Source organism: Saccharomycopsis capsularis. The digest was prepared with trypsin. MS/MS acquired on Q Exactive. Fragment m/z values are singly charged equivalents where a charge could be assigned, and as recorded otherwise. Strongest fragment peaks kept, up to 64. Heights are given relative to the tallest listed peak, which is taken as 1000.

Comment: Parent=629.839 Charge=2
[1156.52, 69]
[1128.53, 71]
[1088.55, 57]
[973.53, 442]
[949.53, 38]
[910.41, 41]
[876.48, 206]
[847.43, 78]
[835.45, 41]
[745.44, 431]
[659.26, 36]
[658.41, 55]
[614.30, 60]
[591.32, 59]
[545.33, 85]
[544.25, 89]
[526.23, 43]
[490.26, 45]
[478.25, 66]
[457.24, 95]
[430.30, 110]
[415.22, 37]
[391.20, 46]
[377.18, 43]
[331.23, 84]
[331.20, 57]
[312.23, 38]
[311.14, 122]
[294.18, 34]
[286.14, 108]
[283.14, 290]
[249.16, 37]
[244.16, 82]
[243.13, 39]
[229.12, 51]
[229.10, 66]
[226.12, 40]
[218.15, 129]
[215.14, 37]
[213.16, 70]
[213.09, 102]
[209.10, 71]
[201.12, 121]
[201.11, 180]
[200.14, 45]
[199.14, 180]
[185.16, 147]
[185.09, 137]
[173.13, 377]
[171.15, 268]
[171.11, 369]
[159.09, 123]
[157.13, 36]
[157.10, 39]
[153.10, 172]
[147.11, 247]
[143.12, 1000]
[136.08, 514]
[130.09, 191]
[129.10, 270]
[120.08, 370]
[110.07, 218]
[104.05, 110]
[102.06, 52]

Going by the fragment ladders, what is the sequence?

The precursor appears at m/z 629.839 with charge 2+; its neutral mass is 1257.663 Da.

y ions: C-terminus first, starting mass water plus a proton (19.018):
y1 147.11: +128.09 = K
y2 218.15: +71.04 = A
y3 331.23: +113.08 = L/I
y4 430.30: +99.07 = V
y5 545.33: +115.03 = D
y6 658.41: +113.08 = L/I
y7 745.44: +87.03 = S
y8 876.48: +131.04 = M
y9 973.53: +97.05 = P
Final y -> MH+: 285.14 = possibly E + R, or V + W (order not shown)

b ladder (N-terminus first), start = proton (1.007):
b2 171.11: +170.10 = possibly A + V, or G + L/I (order not shown)
b3 286.14: +115.03 = D

So far the sequence reads [170.10 Da]DPMSLDVLAK, with masses in place of the unread parts. Leu and Ile weigh the same, so both are written L.

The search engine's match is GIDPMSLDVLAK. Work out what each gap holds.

GI accounts for the 170.10 gap (calc. 170.106).
Its calculated mass is 1257.664 Da, and the precursor gives 1257.663.

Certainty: 99%
Marked peaks: Imm-M (104.05), y(1)-H2O (129.10), y(1)-NH3 (130.09), a(2) (143.12), y(1) (147.11), b(2)-H2O (153.10), b(2) (171.11), int. DP-CO (185.09), int. VL-CO (185.16), y(2)-H2O (200.14), int. PM-CO (201.11), y(2)-NH3 (201.12), int. DP (213.09), int. VL (213.16), y(2) (218.15), int. PM (229.10), int. ID (229.12), b(3) (286.14), y(3) (331.23), int. SLDV (415.22), y(4) (430.30), int. PMSLD (544.25), y(5) (545.33), y(6) (658.41), y(7) (745.44), y(8) (876.48), y(9) (973.53)